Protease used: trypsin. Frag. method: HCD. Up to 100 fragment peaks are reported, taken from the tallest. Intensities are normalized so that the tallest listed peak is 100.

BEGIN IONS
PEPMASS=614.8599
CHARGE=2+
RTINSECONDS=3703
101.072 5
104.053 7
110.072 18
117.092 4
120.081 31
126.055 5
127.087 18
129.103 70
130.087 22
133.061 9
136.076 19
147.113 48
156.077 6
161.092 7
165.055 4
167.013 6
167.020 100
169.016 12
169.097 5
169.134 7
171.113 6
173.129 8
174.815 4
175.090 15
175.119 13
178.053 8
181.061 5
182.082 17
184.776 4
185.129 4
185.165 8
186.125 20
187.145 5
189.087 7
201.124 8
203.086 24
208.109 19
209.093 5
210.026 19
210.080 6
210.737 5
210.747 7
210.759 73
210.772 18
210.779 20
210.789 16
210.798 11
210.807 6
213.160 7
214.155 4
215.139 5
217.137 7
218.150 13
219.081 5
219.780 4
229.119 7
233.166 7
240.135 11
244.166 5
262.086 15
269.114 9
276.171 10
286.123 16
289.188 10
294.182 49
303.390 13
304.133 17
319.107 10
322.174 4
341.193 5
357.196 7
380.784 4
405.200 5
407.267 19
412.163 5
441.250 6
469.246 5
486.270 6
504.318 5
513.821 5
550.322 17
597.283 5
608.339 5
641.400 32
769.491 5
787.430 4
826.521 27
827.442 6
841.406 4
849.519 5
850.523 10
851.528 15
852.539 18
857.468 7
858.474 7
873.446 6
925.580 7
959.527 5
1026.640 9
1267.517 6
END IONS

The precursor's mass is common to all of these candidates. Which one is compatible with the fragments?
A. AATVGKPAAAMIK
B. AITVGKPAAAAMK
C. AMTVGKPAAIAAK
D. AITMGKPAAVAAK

C

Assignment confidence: high
Fragment matches: y1 at 147.113 | y2 at 218.150 | y3 at 289.188 | y7 at 641.400 | y8 at 769.491 | y9 at 826.521 | y10 at 925.580 | y11 at 1026.640 | y11²⁺ at 513.821 | b2 at 203.086 | b3 at 304.133 | b9 at 827.442 | y1-H2O at 129.103 | y1-NH3 at 130.087 | y2-NH3 at 201.124 | b3-H2O at 286.123 | a2 at 175.090 | int. PAA at 240.135 | imm. M at 104.053